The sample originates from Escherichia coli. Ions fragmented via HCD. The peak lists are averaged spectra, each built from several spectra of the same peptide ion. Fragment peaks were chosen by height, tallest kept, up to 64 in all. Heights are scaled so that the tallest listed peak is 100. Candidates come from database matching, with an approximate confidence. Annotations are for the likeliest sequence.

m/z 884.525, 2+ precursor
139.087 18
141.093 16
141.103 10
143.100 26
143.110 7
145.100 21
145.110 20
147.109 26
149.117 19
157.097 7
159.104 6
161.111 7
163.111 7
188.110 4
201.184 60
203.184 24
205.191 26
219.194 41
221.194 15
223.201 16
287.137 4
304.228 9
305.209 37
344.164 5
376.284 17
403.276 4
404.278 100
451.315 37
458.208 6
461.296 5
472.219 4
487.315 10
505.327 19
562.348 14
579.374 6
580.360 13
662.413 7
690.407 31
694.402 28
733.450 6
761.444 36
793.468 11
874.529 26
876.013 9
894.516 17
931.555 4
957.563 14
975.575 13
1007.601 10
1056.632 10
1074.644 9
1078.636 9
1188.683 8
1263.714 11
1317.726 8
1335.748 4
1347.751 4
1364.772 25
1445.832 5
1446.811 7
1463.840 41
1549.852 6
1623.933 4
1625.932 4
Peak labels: y1 at 451.32 | y2 at 580.36 | y3 at 694.40 | y4 at 793.47 | y5 at 894.52 | y6 at 1007.60 | y7 at 1078.64 | y9 at 1263.71 | y10 at 1364.77 | b1 at 404.28 | b2 at 505.33 | b3 at 562.35 | b4 at 690.41 | b5 at 761.44 | b6 at 874.53 | b7 at 975.58 | b8 at 1074.64 | b9 at 1188.68 | b10 at 1317.73 | b2-18 at 487.32 | b7-18 at 957.56 | b8-18 at 1056.63 | a1 at 376.28 | a4 at 662.41 | a5 at 733.45 | prec-17^2+ at 876.01 | internal-TGQ at 287.14 | cleaved tag at 305.21
Suggested sequence: (itraq8)-VTGQALTVNEK(itraq8) - firm, 99%
Chemical formula: C63[13C]14H134N20[15N]2O24
Monoisotopic mass: 1767.0352 Da
Explained intensity: 52%
Protein match: Succinate dehydrogenase flavoprotein subunit (sdhA, P0AC41)
Location: 364-374